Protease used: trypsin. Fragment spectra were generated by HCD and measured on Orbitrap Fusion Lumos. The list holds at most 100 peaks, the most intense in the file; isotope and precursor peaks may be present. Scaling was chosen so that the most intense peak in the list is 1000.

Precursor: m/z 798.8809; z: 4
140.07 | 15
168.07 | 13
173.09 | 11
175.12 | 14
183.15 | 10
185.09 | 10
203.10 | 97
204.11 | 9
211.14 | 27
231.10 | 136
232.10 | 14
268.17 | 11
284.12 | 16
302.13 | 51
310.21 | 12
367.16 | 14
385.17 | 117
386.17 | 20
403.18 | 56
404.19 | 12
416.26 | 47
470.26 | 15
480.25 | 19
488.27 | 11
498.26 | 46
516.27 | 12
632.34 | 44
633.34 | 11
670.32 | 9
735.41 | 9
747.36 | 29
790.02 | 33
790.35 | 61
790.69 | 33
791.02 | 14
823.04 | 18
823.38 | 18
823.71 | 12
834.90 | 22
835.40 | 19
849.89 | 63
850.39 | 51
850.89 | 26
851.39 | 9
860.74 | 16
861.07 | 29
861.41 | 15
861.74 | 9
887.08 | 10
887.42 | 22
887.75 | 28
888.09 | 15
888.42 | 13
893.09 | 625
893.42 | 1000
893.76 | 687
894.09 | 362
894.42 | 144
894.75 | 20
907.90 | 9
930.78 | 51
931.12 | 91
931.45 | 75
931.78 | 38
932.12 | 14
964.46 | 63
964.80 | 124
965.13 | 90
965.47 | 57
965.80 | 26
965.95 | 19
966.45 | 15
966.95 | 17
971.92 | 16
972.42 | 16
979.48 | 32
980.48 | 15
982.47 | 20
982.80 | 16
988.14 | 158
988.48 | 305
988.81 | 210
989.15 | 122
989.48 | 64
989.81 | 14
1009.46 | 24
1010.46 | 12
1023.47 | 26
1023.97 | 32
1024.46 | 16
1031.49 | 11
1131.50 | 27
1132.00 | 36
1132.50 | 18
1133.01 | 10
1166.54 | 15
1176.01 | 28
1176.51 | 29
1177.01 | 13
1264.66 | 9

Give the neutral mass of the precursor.
Computed: 3191.494 Da. Method: (m/z − 1.00728) × 4.

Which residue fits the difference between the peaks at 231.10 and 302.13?
That is a gap of 71.03, so it matches alanine (A) (residue mass 71.04).

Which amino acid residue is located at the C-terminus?
Arginine (R)

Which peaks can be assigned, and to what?
173.09 = int. AT, 175.12 = y1+, 183.15 = int. IP-CO, 203.10 = a2+, 204.11 = a2+ iso1, 211.14 = int. IP, 231.10 = b2+, 232.10 = b2+ iso1, 284.12 = b3-H2O+, 302.13 = b3+, 310.21 = int. PLV, 385.17 = b4-H2O+, 386.17 = b4-H2O+ iso1, 403.18 = b4+, 404.19 = b4+ iso1, 416.26 = y3+, 488.27 = a5+, 498.26 = b5-H2O+, 516.27 = b5+, 632.34 = y5+, 633.34 = y5+ iso1, 747.36 = y6+, 790.02 = y20+++, 790.35 = y20+++ iso1, 790.69 = y20+++ iso2, 791.02 = y20+++ iso3, 823.04 = y21+++, 823.38 = y21+++ iso1, 823.71 = y21+++ iso2, 849.89 = y14++, 850.39 = y14++ iso1, 850.89 = y14++ iso2, 851.39 = y14++ iso3, 860.74 = y22+++, 861.07 = y22+++ iso1, 861.41 = y22+++ iso2, 861.74 = y22+++ iso3, 893.09 = y23+++, 893.42 = y23+++ iso1, 893.76 = y23+++ iso2, 894.09 = y23+++ iso3, 930.78 = y24+++, 931.12 = y24+++ iso1, 931.45 = y24+++ iso2, 931.78 = y24+++ iso3, 964.46 = y25+++, 964.80 = y25+++ iso1, 965.13 = y25+++ iso2, 965.47 = y25+++ iso3, 971.92 = y16++, 972.42 = y16++ iso1, 988.14 = y26+++, 988.48 = y26+++ iso1, 988.81 = y26+++ iso2, 989.15 = y26+++ iso3, 1009.46 = y8+, 1010.46 = y8+ iso1, 1176.01 = y20-NH3++, 1176.51 = y20-NH3++ iso1, 1177.01 = y20-NH3++ iso2

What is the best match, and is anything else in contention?
TEATIPLVPGRDEDFVGRDDFDDTDQLR
Assignment confidence: very strong

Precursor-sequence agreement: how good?
m/z calculated: 798.8825. Resulting error: -1.9 ppm.

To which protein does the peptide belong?
NEDD4 family-interacting protein 1 (Ndfip1, Q8R0W6), residues 84 to 111.

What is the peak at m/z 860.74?
m/z 860.74 is identified as y22+++, representing the last 22 residues (LVPGRDEDFVGRDDFDDTDQLR), charge 3+.

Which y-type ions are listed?
y1, y3, y5, y6, y8, y14, y16, y20, y21, y22, y23, y24, y25 and y26.